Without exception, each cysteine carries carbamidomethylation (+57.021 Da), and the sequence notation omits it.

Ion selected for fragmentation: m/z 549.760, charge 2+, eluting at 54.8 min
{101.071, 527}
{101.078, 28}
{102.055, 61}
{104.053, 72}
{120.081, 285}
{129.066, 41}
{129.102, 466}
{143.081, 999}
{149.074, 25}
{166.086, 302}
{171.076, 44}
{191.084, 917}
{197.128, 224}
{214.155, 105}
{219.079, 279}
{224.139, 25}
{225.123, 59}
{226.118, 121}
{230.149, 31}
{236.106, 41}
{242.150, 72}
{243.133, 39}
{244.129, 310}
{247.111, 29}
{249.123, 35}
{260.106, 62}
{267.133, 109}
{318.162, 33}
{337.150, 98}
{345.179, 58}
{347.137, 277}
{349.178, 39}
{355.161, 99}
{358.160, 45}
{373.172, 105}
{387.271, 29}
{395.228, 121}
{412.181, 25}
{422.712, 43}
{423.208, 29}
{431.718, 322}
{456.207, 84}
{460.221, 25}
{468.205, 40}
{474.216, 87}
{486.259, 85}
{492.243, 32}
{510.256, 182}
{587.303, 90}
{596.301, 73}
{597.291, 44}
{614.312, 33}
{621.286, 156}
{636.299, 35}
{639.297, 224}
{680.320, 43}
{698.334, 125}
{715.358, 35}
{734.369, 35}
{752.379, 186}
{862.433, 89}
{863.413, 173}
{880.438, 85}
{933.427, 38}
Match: SMQIEDKTF
Confidence: 99%
Calculated monoisotopic mass: 1097.5063 Da
Backbone bonds with an ion: 7 of 8
From protein: Methylcrotonoyl-CoA carboxylase subunit alpha, mitochondrial (MCCC1, Q96RQ3)
Protein positions: 575-583
Neutral mass: 1097.505 Da
Stretches of unproven order: S1-M2
Assignments: 166.086 (y1) | 267.133 (y2) | 395.228 (y3) | 510.256 (y4) | 639.297 (y5) | 752.379 (y6) | 880.438 (y7) | 219.079 (b2) | 347.137 (b3) | 460.221 (b4) | 933.427 (b8) | 249.123 (y2-18) | 492.243 (y4-18) | 621.286 (y5-18) | 734.369 (y6-18) | 862.433 (y7-18) | 863.413 (y7-17) | 431.718 (y7-18^2) | 191.084 (a2) | 214.155 (internal QI-28) | 225.123 (internal IE-18) | 230.149 (internal KT) | 242.150 (internal QI) | 243.133 (internal IE) | 244.129 (internal DK) | 260.106 (internal MQ) | 355.161 (internal EDK-18) | 358.160 (internal IED) | 373.172 (internal EDK) | 474.216 (internal EDKT) | 101.071 (imm(Q)) | 102.055 (imm(E)) | 104.053 (imm(M)) | 120.081 (imm(F))

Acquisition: Biological source: Homo sapiens. Conditions of this sample: material: prefrontal cortex, sarkosyl-insoluble filament extract; clinical group: FTLD-TDP type C; extract: sarkosyl-insoluble, chymotrypsin digest; fraction: 1. Cleavage enzyme: chymotrypsin. The fragmentation method was HCD, and the measurements were made on Q Exactive Plus.